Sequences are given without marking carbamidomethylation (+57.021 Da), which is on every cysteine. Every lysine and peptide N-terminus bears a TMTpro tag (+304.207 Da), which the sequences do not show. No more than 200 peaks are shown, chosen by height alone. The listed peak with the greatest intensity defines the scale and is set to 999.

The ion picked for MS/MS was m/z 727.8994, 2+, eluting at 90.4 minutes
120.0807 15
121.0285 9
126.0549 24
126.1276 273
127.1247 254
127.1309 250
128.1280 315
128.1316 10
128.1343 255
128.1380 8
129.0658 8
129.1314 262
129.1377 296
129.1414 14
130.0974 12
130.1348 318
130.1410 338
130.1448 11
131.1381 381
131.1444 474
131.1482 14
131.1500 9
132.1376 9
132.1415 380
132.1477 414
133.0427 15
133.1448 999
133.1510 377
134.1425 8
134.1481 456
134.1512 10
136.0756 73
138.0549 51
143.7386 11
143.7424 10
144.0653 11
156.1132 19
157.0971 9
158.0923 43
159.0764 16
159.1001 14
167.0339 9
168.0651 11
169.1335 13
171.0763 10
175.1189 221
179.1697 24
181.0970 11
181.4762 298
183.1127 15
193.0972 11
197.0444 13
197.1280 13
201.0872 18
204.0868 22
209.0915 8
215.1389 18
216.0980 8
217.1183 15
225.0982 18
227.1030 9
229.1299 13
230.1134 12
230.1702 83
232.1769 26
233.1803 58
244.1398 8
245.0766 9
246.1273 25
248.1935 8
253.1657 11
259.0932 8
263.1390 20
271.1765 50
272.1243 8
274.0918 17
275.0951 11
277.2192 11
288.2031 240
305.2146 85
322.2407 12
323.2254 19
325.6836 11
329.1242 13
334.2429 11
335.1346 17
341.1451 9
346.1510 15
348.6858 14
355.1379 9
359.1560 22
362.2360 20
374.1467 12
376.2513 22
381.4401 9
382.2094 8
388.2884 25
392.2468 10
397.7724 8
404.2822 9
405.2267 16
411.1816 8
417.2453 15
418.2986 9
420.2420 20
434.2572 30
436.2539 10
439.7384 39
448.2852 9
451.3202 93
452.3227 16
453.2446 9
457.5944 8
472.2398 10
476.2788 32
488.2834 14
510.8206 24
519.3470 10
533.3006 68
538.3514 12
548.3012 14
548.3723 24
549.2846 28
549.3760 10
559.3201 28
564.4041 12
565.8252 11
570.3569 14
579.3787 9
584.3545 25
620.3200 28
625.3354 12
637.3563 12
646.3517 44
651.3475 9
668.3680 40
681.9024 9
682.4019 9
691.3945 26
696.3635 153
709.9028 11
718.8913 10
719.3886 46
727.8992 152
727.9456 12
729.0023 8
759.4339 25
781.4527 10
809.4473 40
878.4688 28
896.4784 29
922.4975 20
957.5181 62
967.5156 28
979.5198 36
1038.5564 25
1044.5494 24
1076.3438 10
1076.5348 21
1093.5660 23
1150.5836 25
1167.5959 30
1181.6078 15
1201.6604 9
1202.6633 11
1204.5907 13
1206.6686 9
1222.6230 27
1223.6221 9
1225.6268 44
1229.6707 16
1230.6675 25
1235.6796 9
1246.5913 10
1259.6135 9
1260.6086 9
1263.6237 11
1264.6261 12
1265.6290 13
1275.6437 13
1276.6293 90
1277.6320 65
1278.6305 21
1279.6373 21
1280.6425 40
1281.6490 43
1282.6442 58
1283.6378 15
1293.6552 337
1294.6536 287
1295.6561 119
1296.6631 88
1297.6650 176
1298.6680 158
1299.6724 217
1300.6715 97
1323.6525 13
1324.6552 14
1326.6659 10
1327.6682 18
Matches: {"GNGYISAAELR": "99%"}
Modifications: only the fixed ones
Molecular formula: C57[13C]7H104N16[15N]2O20
Monoisotopic mass: 1453.7850 Da
Mass error: -0.5 ppm
Bond coverage: 10 of 10
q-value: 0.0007
Precursor neutral mass: 1453.784 Da
Termini: one end was not made by the enzyme
Stretches of unproven order: none
Fragment ions: reporter ion (126.13), reporter ion (127.12), reporter ion (127.13), reporter ion (128.13), reporter ion (128.13), reporter ion (128.13), reporter ion (128.14), reporter ion (129.13), reporter ion (129.14), reporter ion (129.14), reporter ion (130.13), reporter ion (130.14), reporter ion (130.14), reporter ion (131.14), reporter ion (131.14), reporter ion (131.15), reporter ion (131.15), reporter ion (132.14), reporter ion (132.14), reporter ion (132.15), reporter ion (133.14), reporter ion (133.15), reporter ion (134.14), reporter ion (134.15), reporter ion (134.15), immonium Y (136.08), y1-NH3 (158.09), y1 (175.12), int(SAA) (230.11), y2-NH3 (271.18), int(AAE) (272.12), y2 (288.20), intact tag (305.21), a1 (334.24), int(NGY) (335.13), int(SAAE) (359.16), b1 (362.24), y3 (417.25), a2 (448.29), y8-NH3++ (453.24), b2 (476.28), y4 (488.28), b3 (533.30), y5 (559.32), y6 (646.35), a4 (668.37), b4 (696.36), prec-H2O++ (718.89), prec-NH3++ (719.39), prec++ (727.90), y7 (759.43), a5 (781.45), b5 (809.45), b6-H2O (878.47), b6 (896.48), y8 (922.50), b7 (967.52), y9 (979.52), b8 (1038.56), y10-NH3 (1076.53), y10 (1093.57), b9 (1167.60)

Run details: The study's record names Homo sapiens and Mus musculus. The sample was digested using trypsin. Precursors were fragmented using HCD; instrument: Orbitrap Eclipse.